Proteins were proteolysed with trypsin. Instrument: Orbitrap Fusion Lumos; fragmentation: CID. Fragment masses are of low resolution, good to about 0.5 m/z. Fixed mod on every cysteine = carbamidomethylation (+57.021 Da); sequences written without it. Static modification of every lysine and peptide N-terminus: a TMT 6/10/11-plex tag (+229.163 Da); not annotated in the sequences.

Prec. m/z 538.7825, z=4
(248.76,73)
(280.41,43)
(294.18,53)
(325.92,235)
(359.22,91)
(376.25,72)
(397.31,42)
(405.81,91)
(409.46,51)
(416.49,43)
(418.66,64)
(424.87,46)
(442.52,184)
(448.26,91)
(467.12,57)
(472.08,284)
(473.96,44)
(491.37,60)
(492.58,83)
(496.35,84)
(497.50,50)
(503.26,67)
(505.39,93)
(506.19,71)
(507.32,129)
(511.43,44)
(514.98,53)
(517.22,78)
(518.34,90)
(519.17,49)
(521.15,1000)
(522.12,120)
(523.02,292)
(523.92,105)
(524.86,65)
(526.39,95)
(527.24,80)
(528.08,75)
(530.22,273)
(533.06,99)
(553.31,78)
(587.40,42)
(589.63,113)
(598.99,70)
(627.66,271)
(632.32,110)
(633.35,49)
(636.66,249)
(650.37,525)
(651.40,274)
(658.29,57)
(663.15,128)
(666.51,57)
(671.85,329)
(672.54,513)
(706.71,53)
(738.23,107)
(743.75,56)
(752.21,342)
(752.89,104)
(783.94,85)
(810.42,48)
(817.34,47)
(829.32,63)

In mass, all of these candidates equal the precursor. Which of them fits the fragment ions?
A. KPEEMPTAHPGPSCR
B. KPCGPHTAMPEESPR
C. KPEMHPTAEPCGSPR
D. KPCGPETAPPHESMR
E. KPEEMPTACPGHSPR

It is E, KPEEMPTACPGHSPR. Looking at matched b and y ions, we get 12 for A, 6 for B, 9 for C, 4 for D and 19 for E.

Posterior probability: 99%
Fragment matches:
| m/z | ion |
|---|---|
| 650.37 | y6 |
| 752.21 | b9(2+) |
| 671.85 | b8(2+) |
| 472.08 | b4(2+) |
| 651.40 | y6 isotope |
| 636.66 | b7(2+) |
| 325.92 | y6(2+) |
| 632.32 | y6-H2O |
| 359.22 | y3 |
| 405.81 | y7(2+) |
| 496.35 | y4 |
| 553.31 | y5 |
| 666.51 | b2-H2O |
| 810.42 | y7 |
| 587.40 | b1 |